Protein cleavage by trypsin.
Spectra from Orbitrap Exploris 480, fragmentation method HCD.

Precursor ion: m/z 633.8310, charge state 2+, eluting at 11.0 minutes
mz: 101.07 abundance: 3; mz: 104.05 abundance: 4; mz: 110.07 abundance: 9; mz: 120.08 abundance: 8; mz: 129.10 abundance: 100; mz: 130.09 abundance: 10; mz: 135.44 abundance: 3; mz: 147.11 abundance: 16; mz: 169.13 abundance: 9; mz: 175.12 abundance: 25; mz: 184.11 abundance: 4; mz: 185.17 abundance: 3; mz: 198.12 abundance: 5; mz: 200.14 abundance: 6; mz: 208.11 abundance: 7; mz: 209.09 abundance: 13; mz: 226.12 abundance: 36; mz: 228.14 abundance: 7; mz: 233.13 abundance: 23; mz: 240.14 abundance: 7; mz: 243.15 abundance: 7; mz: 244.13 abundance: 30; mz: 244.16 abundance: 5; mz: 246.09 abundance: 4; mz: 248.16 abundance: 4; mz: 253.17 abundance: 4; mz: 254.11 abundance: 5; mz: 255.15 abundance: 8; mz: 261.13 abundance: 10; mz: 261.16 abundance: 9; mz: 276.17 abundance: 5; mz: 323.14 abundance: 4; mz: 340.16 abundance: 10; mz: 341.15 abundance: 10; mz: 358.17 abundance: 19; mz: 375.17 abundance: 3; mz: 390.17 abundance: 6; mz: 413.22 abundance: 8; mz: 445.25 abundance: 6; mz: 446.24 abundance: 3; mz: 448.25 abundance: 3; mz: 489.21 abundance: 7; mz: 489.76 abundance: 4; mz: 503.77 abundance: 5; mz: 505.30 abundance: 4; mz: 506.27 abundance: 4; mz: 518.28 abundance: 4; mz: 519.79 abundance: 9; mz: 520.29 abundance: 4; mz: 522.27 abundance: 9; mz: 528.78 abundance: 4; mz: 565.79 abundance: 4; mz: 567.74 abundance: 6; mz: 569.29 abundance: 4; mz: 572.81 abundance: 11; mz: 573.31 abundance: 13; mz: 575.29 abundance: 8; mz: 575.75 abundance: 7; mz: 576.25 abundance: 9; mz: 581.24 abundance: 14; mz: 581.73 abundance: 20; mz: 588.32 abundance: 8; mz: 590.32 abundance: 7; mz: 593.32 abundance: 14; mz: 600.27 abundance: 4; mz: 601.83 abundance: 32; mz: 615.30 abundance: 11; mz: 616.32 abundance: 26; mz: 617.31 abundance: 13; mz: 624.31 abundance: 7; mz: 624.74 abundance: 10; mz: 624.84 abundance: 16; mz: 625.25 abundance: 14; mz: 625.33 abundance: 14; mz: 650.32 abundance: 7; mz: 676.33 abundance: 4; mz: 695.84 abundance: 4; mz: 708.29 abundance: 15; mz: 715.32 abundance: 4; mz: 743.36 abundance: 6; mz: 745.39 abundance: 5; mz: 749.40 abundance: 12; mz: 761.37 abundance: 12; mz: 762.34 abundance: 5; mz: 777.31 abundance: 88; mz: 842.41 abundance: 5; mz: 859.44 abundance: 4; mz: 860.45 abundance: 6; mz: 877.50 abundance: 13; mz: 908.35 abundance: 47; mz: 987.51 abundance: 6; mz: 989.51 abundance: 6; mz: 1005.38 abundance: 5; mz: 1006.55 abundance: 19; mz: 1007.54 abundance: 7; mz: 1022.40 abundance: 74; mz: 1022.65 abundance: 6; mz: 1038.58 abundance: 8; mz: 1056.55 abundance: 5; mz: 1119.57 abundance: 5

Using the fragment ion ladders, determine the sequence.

The neutral mass calculated from the precursor m/z 633.8310 and charge 2+ is 1265.647 Da.

y-ion series, C-terminus onward, starting at 19.018 (water plus a proton):
y1 147.11: +128.09 = K
y2 261.16: +114.05 = N
y4 522.27: +261.11 = a gap (could be F + N, in either order)
y5 650.32: +128.05 = Q
y6 749.40: +99.08 = V
y7 877.50: +128.10 = K
y8 1006.55: +129.05 = E
MH+ - last y ion: 260.10 = a gap (could be L/I + M(+15.99), or P + Y, in either order)

Take a proton (1.007) as the start and read the b series from the N-terminus:
b2 261.13: +260.12 = a gap (could be L/I + M(+15.99), or P + Y, in either order)
b3 390.17: +129.04 = E
b? 745.39: +355.22 = unidentified residues
b? 859.44: +114.05 = N
Taking water and the last b ion from MH+ leaves 389.20 = unidentified residues

From b 859.44, y 261.16 and the neutral mass: 147.06 = F

Putting the steps together: <gap 260.12>EKVQNFNK. This is not a full sequence.

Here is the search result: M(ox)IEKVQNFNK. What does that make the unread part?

260.12: M(ox)I, 260.119 by calculation
The peptide's calculated mass is 1265.644 Da.

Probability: 99%
Peak annotations:
y1	147.11
y2	261.16
y4	522.27
y5	650.32
y6	749.40
y7	877.50
y8	1006.55
y8 2+	503.77
b2	261.13
b3	390.17
b6	745.39
b7	859.44
y1-H2O	129.10
y1-NH3	130.09
y2-H2O	243.15
y2-NH3	244.13
y7-NH3	860.45
y8-NH3	989.51
b7-NH3	842.41
b9-CH4SO	1056.55
a2	233.13
p-CH4SO 2+	601.83
p-NH3 2+	625.33
Q immonium	101.07
M immonium	104.05
F immonium	120.08